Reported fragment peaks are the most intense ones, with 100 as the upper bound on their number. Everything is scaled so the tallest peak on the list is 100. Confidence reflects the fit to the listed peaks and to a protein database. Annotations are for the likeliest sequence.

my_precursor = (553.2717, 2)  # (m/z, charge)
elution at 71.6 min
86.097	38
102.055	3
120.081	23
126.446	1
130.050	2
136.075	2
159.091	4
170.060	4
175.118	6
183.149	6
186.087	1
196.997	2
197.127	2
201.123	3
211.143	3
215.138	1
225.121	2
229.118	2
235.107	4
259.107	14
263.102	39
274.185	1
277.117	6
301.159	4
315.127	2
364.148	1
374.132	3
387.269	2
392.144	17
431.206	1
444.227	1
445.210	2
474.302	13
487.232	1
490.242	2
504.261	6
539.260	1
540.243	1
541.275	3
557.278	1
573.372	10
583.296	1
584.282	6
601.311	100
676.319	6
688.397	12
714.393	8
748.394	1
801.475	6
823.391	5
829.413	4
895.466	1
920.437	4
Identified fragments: y1 +R (175.118) | y4 +PTM (504.261) | y5 +P (601.311) | y5(2+) (301.159) | y6 +I (714.393) | y7 +D (829.413) | b1 +[Acetyl]-S (130.050) | b2 +F (277.117) | b3 +D (392.144) | y4-NH3 (487.232) | y5-H2O (583.296) | b2-H2O (259.107) | b3-H2O (374.132) | a1 (102.055) | a3 (364.148) | internal-IP-CO (183.149) | internal-DI-CO (201.123) | internal-IP (211.143) | internal-DI (229.118) | internal-FD-CO (235.107) | internal-FD (263.102) | imm(L/I) (86.097) | imm(F) (120.081)
Peptide matches:
- [Acetyl]-SFDIPPTMR (confidence 0.99)
Chemical formula: C49H76N12O15S
Error: +1.3 ppm
Matched intensity: 74%
Cleavages seen: 6 of 8
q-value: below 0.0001
Species: Sordaria macrospora
Measured neutral mass: 1104.529 Da
Stretches of unproven order: P6-M8
Apparently also in the isolation window: ELEGQEGILDVSLVR/3 at m/z 552.97, with y2 (274.185) | y3 (387.269) | y4 (474.302) | y5 (573.372) | y6 (688.397) | y7 (801.475)

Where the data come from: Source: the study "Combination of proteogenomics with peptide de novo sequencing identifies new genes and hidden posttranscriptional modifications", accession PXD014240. Sampled organism(s): Sordaria macrospora. Proteogenomics study refining the genome annotation of the model fungus Sordaria macrospora by combining database searches, six-frame translation and de novo peptide sequencing. Wild-type mycelium was grown in different media (BMM, CM, SWG) and for different times (2 to 7 days) to cover developmental and physiological states, including detection of A-to-I RNA editing events. The protein sample was treated with trypsin for digestion.